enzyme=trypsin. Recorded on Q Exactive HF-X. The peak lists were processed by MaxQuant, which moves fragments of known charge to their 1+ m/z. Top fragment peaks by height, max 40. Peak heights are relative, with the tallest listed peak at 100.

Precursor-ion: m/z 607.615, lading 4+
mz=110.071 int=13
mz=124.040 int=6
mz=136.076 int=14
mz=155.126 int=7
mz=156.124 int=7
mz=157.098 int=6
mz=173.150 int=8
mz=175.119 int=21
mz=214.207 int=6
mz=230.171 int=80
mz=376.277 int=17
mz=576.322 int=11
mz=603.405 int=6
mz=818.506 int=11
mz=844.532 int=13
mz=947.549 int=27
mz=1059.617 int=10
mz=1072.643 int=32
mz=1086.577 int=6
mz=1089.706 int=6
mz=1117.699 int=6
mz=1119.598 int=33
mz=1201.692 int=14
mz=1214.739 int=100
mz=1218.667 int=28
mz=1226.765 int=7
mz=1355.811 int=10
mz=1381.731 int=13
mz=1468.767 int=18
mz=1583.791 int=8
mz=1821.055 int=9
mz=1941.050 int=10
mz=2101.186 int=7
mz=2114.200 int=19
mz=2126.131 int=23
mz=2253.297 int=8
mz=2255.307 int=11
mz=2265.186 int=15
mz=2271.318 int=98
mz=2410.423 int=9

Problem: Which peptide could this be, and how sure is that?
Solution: (+229.16)-K(+229.16)QELDEHEK(+229.16)NLK(+229.16)
Assignment confidence: very strong

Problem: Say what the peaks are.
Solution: 376.28 [y_1], 603.41 [y_3], 1089.71 [y_5], 1226.77 [y_6], 1355.81 [y_7], 844.53 [b_3], 1072.64 [b_5], 1201.69 [b_6], 110.07 [H immonium], 230.17 [tag ion]

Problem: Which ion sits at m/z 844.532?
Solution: That's b_3 at m/z 844.532, in other words the first 3 residues (KQE), charge 1+.